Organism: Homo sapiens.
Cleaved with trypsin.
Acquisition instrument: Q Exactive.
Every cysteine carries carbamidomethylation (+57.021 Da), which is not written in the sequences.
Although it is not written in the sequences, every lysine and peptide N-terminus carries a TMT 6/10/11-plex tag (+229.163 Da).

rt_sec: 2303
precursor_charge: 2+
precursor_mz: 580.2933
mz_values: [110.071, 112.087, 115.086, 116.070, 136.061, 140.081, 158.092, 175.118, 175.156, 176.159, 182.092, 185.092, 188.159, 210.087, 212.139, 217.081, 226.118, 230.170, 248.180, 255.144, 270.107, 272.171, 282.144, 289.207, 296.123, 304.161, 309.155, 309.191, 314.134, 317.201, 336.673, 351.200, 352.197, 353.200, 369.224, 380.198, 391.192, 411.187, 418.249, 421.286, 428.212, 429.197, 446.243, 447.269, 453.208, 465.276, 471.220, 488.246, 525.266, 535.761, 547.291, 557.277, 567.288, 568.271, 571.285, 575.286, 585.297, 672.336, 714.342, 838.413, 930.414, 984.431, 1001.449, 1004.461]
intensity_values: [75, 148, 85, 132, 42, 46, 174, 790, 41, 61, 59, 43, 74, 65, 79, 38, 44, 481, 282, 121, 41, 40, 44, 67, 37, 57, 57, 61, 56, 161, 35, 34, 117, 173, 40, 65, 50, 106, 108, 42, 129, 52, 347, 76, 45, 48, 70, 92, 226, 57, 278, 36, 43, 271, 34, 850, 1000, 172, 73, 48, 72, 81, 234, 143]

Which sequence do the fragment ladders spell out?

The precursor at m/z 580.2933, charge 2+, has a neutral mass of 1158.572 Da.

y-ion series, C-terminus onward, starting at 19.018 (water plus a proton):
y1 175.118: +156.100 = R
y2 304.161: +129.043 = E
y3 391.192: +87.031 = S
y4 488.246: +97.054 = P
y5 585.297: +97.051 = P
y6 714.342: +129.045 = E
Last y ion to whole peptide (MH+): 445.24 = a gap that fits D + T, or E + S, after taking off the terminal +229.16 (order open)

Reading from the N-terminal end, the b series starts at a proton (1.007):
b1 317.201: +316.194 = S with the terminal +229.16
b2 446.243: +129.042 = E
b3 575.286: +129.043 = E
b4 672.336: +97.050 = P

The spectrum matches SEEPPSER, whose calculated mass is 1158.572 Da.

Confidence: 0.99
Fragment annotation:
585.297 y5
575.286 b3
175.118 y1
230.170 cleaved tag
446.243 b2
547.291 a3
568.271 y5-NH3
158.092 y1-NH3
672.336 b4
317.201 b1
112.087 Imm-R-NH3
418.249 a2
411.187 internal EPPS
488.246 y4
714.342 y6
471.220 y4-NH3
289.207 a1
304.161 y2
314.134 internal PSE
391.192 y3
838.413 b6-H2O
282.144 internal PPS
567.288 y5-H2O
185.092 internal PS
217.081 internal SE
296.123 internal PSE-H2O
557.277 b3-H2O
571.285 p-H2O++